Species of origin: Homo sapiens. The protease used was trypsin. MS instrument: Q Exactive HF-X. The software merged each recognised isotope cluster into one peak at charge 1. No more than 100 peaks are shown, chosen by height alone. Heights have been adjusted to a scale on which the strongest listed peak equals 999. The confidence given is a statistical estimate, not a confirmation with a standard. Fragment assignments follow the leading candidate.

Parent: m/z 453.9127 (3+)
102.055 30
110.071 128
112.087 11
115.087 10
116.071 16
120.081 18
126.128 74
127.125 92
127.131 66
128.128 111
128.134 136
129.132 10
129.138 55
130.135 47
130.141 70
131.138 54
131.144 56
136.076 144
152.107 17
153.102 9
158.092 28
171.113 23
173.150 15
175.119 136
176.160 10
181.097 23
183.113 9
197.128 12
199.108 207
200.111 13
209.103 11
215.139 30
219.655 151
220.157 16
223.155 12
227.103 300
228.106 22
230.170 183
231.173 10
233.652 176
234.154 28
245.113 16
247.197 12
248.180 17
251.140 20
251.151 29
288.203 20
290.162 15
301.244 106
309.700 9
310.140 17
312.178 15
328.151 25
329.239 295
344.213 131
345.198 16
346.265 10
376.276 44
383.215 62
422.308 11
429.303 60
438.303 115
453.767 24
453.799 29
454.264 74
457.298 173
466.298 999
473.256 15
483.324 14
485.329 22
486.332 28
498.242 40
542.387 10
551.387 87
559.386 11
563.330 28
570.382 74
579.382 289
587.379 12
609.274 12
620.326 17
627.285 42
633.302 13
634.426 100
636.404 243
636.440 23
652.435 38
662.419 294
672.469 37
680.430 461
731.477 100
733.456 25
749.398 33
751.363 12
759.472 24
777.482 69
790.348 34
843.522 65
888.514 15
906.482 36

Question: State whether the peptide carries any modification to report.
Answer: Yes. To report: a TMT 6/10/11-plex tag on the N-terminus.

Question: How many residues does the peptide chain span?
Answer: Its length is 9 residues.

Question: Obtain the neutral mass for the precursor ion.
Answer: With 1.00728 as the proton mass, (m/z − 1.00728) × 3 = 1358.716 Da.

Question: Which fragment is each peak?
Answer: 175.119 -> y1, 312.178 -> y2, 383.215 -> y3, 498.242 -> y4, 627.285 -> y5, 790.348 -> y6, 344.213 -> b1, 457.298 -> b2, 570.382 -> b3, 158.092 -> y1-17, 609.274 -> y5-18, 429.303 -> a2, 542.387 -> a3, 102.055 -> imm. E, 110.071 -> imm. H, 112.087 -> imm. R-17, 136.076 -> imm. Y, 230.170 -> intact tag, 126.128 -> tag reporter, 127.125 -> tag reporter, 127.131 -> tag reporter, 128.128 -> tag reporter, 128.134 -> tag reporter, 129.132 -> tag reporter, 129.138 -> tag reporter, 130.135 -> tag reporter, 130.141 -> tag reporter, 131.138 -> tag reporter, 131.144 -> tag reporter, 231.173 -> intact tag iso1

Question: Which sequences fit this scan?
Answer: (+229.16)-NLLYEDAHR (prob. 0.99)

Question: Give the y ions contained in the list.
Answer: y1, y2, y3, y4, y5 and y6.

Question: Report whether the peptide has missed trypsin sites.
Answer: No.

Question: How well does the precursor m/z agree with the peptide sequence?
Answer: By calculation the m/z is 453.9121, which means an error of +1.3 ppm.

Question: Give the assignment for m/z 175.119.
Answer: The peak at m/z 175.119 belongs to y1, i.e. the last residue (R), charge 1+.